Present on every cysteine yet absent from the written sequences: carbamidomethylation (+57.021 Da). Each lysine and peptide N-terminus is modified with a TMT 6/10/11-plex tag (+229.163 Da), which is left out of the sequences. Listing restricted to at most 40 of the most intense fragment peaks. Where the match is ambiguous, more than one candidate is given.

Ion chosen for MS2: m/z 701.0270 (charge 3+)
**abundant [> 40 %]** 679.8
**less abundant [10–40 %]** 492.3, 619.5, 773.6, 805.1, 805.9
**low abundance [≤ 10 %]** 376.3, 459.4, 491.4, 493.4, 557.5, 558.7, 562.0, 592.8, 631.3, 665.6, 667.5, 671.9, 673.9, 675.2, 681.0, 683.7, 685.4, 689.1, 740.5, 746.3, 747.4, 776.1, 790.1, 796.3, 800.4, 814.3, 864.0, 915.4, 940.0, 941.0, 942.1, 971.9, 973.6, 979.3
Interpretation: FDPDRFDDELVM[+15.9949]K [0.99]
Calculated monoisotopic mass: 2100.0603 Da | Error: -0.6 ppm | Backbone bonds with an ion: 6 of 12 | Protein match: Cytochrome P450 20A1 (CYP20A1, Q6UW02) | Protein positions: 384-396 | Protein's organism: Homo sapiens
Assignments:
  376.3 y1
  805.9 y11^2
  492.3 b2
  562.0 b7^2
  619.5 b8^2
  740.5 b10^2
  790.1 b11^2
  493.4 b2 13C

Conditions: Species: Homo sapiens. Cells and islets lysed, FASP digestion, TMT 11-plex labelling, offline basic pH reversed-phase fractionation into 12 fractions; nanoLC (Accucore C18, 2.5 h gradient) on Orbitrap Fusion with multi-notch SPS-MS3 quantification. Sample conditions: run type: fraction series; material: hiPSC-derived pancreatic endocrine cells and adult pancreatic islets (mixed in TMT pool); extract: basic pH reversed-phase peptide fraction. The proteins had been digested by trypsin. Mass spectrometer: Orbitrap Fusion. Fragmentation method: CID. Fragment m/z values are accurate only to about 0.5.